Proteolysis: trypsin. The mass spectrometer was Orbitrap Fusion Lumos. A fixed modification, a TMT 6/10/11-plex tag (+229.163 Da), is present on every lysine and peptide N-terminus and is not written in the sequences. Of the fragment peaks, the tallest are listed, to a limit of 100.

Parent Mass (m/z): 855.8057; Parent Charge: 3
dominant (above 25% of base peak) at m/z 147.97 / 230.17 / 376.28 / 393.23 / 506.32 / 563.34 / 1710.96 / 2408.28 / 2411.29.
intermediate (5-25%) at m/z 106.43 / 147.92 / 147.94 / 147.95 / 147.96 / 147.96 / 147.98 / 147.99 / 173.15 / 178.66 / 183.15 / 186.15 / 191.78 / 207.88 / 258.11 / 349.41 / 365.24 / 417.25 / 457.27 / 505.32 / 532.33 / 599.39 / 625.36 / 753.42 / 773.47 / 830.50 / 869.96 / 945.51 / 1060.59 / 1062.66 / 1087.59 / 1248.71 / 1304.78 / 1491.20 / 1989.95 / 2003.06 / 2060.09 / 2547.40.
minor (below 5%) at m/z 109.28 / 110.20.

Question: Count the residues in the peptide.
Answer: 18 residues.

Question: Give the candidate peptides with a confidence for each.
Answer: YLGPLGTEAGEGEAEKEK - 0.99

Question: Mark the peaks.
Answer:
230.17: tag ion
365.24: a1
376.28: y1
393.23: b1
505.32: y2
506.32: b2
563.34: b3
753.42: y10 2+
773.47: b5
830.50: b6
1060.59: b8
1062.66: y5
1248.71: y7
2003.06: y15
2060.09: y16